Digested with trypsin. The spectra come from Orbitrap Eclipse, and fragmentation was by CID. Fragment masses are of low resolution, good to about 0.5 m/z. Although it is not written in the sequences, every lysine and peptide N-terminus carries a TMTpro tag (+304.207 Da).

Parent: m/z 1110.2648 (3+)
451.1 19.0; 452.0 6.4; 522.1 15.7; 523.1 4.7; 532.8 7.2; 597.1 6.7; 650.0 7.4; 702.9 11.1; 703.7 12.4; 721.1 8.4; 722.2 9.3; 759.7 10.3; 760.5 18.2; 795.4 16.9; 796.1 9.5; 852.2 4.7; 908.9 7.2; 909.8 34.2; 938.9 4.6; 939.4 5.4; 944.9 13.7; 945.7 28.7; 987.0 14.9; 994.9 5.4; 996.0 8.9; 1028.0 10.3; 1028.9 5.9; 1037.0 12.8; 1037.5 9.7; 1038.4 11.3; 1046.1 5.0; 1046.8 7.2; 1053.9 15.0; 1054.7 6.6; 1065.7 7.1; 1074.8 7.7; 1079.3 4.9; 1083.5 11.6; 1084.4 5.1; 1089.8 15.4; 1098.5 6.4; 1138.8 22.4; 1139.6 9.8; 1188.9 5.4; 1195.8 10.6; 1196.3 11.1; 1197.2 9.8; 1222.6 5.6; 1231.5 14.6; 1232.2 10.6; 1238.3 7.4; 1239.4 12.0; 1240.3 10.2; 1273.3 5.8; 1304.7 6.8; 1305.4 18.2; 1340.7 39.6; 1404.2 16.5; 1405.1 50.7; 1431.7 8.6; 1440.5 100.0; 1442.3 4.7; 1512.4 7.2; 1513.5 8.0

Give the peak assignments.
y1 451.1, y2 522.1, y3 650.0, y6 939.4, y9 1238.3, y11 1440.5, b7(2+) 532.8, b8(2+) 597.1, b10(2+) 703.7, b11(2+) 759.7, b14(2+) 909.8, b15(2+) 944.9, b16(2+) 996.0, b17(2+) 1046.1, b19(2+) 1138.8, b20(2+) 1195.8, b21(2+) 1231.5, b22(2+) 1304.7, b24(2+) 1404.2, b17-18(2+) 1037.0, y4 or y11(2+) 721.1, b12(2+) or y20-18(3+) 795.4, y1 isotope 452.0, y2 isotope 523.1

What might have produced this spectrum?
EVPEAPHEVLLALDATTGQNAM[Oxidation]AQAK
Confidence: 0.99

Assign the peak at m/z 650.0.
At m/z 650.0: y3, corresponding to the last 3 residues (QAK), charge 1+.